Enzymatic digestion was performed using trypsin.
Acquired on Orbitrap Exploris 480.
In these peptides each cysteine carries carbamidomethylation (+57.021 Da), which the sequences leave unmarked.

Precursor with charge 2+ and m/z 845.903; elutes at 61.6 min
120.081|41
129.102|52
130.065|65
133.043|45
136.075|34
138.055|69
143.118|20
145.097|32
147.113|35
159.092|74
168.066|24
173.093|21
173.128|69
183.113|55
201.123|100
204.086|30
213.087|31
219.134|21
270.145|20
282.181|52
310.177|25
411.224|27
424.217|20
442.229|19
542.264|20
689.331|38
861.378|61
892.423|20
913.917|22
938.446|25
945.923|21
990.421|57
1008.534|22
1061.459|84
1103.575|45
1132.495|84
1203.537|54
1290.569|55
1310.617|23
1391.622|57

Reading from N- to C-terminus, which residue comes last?
K, that is, lysine.

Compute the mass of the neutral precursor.
1689.791 Da, i.e. (m/z − 1.00728) × 2.

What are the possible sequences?
#1 VTVTSAAAEGDFMTYK - confident

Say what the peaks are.
120.081: imm F
129.102: y1-H2O+
136.075: imm Y
147.113: y1+
173.128: a2+
183.113: b2-H2O+
201.123: b2+
282.181: b3-H2O+
310.177: y2+
411.224: y3+
542.264: y4+
689.331: y5+
861.378: y7+
990.421: y8+
1061.459: y9+
1132.495: y10+
1203.537: y11+
1290.569: y12+
1391.622: y13+